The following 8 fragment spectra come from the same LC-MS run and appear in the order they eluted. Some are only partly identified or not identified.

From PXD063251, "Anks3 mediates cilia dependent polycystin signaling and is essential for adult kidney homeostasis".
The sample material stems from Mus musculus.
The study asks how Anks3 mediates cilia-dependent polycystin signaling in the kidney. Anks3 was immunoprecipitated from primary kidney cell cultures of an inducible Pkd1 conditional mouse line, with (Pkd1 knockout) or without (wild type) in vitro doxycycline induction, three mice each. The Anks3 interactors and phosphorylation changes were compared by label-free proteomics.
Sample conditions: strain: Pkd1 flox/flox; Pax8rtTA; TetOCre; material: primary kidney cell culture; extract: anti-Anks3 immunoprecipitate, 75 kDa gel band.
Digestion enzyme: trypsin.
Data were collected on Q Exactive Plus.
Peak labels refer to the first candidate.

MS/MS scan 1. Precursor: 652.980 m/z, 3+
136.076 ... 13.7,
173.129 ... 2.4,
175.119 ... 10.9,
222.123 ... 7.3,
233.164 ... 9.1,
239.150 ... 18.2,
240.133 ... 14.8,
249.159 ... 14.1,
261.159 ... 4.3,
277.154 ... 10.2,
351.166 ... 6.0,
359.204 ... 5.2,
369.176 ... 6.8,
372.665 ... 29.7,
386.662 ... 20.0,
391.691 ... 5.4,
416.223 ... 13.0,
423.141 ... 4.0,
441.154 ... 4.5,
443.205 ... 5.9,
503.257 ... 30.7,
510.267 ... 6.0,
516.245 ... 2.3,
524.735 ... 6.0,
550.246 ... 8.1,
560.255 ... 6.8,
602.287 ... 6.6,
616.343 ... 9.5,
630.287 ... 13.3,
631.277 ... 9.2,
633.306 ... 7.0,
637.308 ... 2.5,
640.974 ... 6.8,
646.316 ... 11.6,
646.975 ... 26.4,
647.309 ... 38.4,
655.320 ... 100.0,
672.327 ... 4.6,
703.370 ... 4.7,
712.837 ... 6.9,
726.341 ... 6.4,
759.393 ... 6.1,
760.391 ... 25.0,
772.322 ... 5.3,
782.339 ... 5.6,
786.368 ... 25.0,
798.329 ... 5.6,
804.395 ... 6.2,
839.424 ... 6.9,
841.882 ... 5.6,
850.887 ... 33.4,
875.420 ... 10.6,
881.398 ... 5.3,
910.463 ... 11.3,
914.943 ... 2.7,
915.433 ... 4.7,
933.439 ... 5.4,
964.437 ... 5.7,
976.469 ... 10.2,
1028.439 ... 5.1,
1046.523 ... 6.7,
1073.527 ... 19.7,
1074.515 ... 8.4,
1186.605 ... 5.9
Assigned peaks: 647.31 is parent-NH3(3+), 850.89 is y16(2+), 503.26 is y5, 646.98 is parent-H2O(3+), 786.37 is y15(2+), 760.39 is y8, 239.15 is b2-H2O, 240.13 is b2-NH3, 416.22 is y4, 175.12 is y1, 875.42 is y9, 976.47 is y10, 616.34 is y6, 712.84 is y14(2+), 369.18 is b3-NH3, 964.44 is b8-NH3, 841.88 is y16-H2O(2+), 359.20 is y3, 703.37 is y7, 914.94 is y17(2+), 516.25 is b4-NH3
Peptide: QKEFDPTITDGSLSGPSR with a sodium ion in place of a proton (+21.982 Da); the site is not settled
Reliability: 90%

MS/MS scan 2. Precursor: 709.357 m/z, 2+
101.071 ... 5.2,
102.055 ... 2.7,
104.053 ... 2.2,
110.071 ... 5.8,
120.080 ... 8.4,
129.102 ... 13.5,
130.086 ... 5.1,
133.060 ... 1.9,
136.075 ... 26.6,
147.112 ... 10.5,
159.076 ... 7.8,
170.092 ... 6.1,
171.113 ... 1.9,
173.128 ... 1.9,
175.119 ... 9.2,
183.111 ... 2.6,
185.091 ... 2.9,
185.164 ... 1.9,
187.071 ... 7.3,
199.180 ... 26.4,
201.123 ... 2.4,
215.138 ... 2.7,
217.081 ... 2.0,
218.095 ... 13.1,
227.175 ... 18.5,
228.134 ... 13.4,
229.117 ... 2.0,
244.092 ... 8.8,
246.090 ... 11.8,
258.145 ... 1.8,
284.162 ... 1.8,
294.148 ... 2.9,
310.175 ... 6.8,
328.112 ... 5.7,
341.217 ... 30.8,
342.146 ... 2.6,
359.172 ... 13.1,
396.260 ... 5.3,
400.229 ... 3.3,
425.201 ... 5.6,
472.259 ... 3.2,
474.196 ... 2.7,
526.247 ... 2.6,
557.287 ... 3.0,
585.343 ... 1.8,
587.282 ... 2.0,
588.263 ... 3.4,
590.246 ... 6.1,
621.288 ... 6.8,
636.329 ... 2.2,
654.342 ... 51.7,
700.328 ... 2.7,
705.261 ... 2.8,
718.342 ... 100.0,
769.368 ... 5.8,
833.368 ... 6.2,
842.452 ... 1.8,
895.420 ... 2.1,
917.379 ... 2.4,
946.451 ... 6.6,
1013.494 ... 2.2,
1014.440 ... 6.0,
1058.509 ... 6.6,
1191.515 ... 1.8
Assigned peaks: 718.34 is y6, 654.34 is y6-CH4SO, 341.22 is b3, 199.18 is a2, 227.18 is b2, 129.10 is y1-H2O, 228.13 is int(LN), 359.17 is int(LNM), 218.10 is int(NM-CO), 246.09 is int(NM), 147.11 is y1, 621.29 is y5, 946.45 is y8, 833.37 is y7, 769.37 is y7-CH4SO, 425.20 is int(PPTE), 130.09 is y1-NH3, 472.26 is b4, 557.29 is y5-CH4SO, 294.15 is y2, 700.33 is y6-H2O, 102.06 is E immonium, 201.12 is int(LD-CO), 104.05 is M immonium, 1013.49 is y9-CH4SO, 229.12 is int(LD), 585.34 is b5
Peptide: ILNMLDPPTEM(+15.99)K
Reliability: 99%

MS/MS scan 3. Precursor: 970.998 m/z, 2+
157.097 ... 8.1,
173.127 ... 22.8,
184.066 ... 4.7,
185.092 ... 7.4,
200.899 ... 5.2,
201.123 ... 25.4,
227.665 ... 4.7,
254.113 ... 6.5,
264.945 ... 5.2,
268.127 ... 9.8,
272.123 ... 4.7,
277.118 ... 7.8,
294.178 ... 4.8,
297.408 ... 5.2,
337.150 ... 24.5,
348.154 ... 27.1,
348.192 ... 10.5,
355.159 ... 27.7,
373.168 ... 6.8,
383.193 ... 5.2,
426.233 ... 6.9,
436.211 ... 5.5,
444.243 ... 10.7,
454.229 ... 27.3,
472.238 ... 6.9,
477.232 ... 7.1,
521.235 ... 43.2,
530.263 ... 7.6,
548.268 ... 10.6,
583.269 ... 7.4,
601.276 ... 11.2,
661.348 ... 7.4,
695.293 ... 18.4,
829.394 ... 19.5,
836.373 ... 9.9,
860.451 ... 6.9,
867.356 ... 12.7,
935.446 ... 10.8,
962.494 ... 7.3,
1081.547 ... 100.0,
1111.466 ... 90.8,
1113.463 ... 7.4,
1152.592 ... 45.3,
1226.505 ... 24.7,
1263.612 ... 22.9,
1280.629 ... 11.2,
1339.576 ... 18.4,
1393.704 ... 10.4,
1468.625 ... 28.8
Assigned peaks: 1081.55 is y9, 1152.59 is y10, 348.15 is int(FEA), 201.12 is b2, 1263.61 is y11-NH3, 173.13 is a2, 1280.63 is y11, 548.27 is b5, 348.19 is b3, 1393.70 is y12, 530.26 is b5-H2O, 661.35 is b6, 962.49 is parent-NH3(2+), 477.23 is b4, 860.45 is b8
Peptide: TVFEALQAPAC(+57.02)HE(+14.02)NLVK
Reliability: 35%

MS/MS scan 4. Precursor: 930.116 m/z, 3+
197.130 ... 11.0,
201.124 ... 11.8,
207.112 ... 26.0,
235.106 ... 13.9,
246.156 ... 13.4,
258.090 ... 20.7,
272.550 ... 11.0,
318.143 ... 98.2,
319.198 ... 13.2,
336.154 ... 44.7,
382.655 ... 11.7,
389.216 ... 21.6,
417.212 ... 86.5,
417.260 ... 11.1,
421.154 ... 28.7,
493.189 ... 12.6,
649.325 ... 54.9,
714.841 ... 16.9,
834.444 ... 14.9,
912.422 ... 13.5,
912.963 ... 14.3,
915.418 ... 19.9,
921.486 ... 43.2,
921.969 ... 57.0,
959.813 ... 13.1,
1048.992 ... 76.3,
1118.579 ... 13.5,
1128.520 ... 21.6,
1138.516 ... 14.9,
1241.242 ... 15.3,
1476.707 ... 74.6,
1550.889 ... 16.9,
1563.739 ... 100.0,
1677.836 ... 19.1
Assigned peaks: 1563.74 is y13, 318.14 is b3-H2O, 417.21 is b4-H2O, 1048.99 is y17(2+), 1476.71 is y12, 649.33 is y5, 336.15 is b3, 421.15 is int(PC(+57.02)Y), 207.11 is a2, 389.22 is y3, 258.09 is int(PC(+57.02)), 834.44 is y7, 235.11 is b2, 201.12 is int(TV)
Peptide: AYTVVGTPC(+57.02)YISPE(+14.02)LC(+57.02)EGKPYNQK
Reliability: 20%
Runners-up: AYTVVGTPC(+57.02)YISPELC(+57.02)E(+14.02)GKPYNQK (confidence 20%)

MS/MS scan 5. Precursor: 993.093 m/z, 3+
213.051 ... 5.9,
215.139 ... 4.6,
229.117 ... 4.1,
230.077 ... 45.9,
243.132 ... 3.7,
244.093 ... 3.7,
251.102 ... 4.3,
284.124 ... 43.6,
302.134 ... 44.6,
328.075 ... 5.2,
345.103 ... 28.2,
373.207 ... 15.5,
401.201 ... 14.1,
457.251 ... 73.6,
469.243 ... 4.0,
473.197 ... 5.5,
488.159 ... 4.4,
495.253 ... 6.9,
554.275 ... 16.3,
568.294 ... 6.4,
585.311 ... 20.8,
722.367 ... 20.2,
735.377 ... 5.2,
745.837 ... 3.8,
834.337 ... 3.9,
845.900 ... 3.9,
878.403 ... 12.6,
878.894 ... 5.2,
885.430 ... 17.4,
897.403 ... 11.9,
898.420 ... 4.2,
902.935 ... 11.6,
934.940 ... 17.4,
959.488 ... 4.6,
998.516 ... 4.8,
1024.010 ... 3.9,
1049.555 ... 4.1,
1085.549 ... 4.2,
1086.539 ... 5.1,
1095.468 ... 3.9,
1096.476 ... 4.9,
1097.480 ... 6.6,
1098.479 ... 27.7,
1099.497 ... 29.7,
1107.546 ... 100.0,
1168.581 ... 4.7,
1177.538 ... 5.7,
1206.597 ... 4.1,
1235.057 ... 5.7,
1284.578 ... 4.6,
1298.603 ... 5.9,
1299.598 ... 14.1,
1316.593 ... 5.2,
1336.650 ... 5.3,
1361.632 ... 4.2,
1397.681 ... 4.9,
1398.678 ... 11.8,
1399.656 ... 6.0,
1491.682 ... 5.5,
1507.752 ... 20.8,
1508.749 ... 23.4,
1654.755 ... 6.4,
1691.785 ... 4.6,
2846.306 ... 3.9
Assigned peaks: 457.25 is y4, 230.08 is b2, 345.10 is b3, 585.31 is y5, 722.37 is y6, 885.43 is y7, 213.05 is b2-NH3, 1177.54 is y19(2+), 1235.06 is y20(2+), 328.08 is b3-NH3, 998.52 is y8, 1168.58 is y10-CH4SO, 1085.55 is y9, 1361.63 is y11, 745.84 is y12(2+)
Peptide: NDDYDN(+0.98)EEILTYEEM(+15.99)SLYHQPANR isolated at M+1
Reliability: 85%

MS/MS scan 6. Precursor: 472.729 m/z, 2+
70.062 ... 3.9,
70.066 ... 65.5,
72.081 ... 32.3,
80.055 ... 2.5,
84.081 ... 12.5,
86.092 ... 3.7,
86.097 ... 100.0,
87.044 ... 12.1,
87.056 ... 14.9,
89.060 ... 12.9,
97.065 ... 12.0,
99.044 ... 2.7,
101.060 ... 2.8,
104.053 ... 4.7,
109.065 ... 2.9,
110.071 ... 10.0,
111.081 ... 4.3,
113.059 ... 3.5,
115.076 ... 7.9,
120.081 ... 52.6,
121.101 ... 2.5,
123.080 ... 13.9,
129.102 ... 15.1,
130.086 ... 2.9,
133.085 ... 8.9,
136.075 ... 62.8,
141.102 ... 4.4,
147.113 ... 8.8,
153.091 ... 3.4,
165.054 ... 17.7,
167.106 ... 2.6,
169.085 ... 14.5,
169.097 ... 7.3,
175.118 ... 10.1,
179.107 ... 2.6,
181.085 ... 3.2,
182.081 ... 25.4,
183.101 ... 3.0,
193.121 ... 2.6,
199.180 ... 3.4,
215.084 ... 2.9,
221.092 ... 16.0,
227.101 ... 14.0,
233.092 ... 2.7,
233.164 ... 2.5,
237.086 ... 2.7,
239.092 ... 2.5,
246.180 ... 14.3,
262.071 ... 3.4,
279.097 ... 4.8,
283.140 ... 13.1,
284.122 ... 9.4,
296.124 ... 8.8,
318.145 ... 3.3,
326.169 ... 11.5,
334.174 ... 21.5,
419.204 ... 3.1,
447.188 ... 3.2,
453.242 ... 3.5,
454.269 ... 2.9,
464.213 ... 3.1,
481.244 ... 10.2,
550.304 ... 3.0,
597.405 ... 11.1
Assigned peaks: 86.10 is L/I immonium, 70.07 is P immonium, 136.08 is Y immonium, 120.08 is F immonium, 182.08 is y1, 334.17 is b3, 221.09 is b2, 87.06 is N immonium, 283.14 is int(PAN), 481.24 is b4, 296.12 is y2, 169.10 is int(PA), 279.10 is y2-NH3, 141.10 is int(PA-CO), 447.19 is y4-NH3, 464.21 is y4
Peptide: YGLFPANY
Reliability: 95%

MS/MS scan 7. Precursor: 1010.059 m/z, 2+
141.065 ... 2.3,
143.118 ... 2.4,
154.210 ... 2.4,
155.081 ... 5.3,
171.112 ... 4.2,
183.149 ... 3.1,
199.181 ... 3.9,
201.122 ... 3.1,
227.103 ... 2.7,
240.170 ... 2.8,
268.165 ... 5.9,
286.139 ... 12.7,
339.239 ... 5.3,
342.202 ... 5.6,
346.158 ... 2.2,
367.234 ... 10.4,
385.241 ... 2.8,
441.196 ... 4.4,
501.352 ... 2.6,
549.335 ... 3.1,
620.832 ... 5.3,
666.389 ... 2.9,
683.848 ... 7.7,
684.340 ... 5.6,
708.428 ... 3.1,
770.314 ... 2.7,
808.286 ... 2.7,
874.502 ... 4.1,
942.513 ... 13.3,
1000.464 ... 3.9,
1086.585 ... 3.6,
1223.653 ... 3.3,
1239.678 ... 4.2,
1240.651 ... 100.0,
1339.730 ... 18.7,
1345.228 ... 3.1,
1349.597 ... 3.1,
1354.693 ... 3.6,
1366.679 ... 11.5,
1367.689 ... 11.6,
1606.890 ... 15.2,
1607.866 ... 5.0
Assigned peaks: 1240.65 is y12, 1339.73 is y13, 1606.89 is y16, 286.14 is int(EVG), 367.23 is int(PGIV), 268.17 is int(PGI), 342.20 is b3, 620.83 is y12(2+), 155.08 is int(PG), 171.11 is int(GI), 874.50 is y8, 199.18 is a2, 1086.59 is y10, 143.12 is int(GI-CO)
Peptide: LLDAPGIVPGPN(+0.98)SEVGTILR
Reliability: 90%

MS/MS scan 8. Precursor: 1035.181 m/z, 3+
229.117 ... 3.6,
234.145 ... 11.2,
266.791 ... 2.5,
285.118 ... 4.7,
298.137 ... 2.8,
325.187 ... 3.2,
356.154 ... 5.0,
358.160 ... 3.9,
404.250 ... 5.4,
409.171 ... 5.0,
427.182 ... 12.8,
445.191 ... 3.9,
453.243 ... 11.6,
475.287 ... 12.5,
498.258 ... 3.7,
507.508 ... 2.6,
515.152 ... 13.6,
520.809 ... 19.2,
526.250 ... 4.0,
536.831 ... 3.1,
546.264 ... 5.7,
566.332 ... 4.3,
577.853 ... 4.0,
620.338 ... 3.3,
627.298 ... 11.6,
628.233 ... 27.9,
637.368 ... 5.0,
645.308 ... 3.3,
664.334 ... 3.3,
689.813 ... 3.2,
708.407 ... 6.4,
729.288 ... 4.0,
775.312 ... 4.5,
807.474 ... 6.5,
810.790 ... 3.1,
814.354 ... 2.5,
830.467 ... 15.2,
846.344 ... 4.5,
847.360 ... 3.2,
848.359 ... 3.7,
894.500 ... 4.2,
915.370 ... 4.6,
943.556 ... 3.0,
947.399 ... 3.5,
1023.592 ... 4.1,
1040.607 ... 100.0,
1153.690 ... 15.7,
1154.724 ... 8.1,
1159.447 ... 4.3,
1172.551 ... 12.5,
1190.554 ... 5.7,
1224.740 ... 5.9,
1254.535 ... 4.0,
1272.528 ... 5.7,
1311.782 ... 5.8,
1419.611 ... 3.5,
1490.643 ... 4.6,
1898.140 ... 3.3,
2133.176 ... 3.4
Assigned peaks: 1040.61 is y10, 520.81 is y10(2+), 1153.69 is y11, 830.47 is y8, 515.15 is int(PEHC(+47.98)), 427.18 is b4-H2O, 475.29 is y5, 453.24 is int(PINQ), 627.30 is b6-H2O, 234.15 is y2, 1224.74 is y12, 1272.53 is b11, 404.25 is y4, 637.37 is int(PINQIA), 1490.64 is b13, 775.31 is int(PEHC(+47.98)IF), 566.33 is int(PINQI), 1159.45 is b10, 1023.59 is y10-NH3, 1254.54 is b11-H2O, 526.25 is b5-H2O, 445.19 is b4, 358.16 is b3, 229.12 is b2, 1419.61 is b12, 645.31 is b6, 325.19 is int(PIN), 943.56 is y9
Peptide: EVESVTPEHC(+47.98)IFASNTSALPINQIAAVSK
Reliability: 85%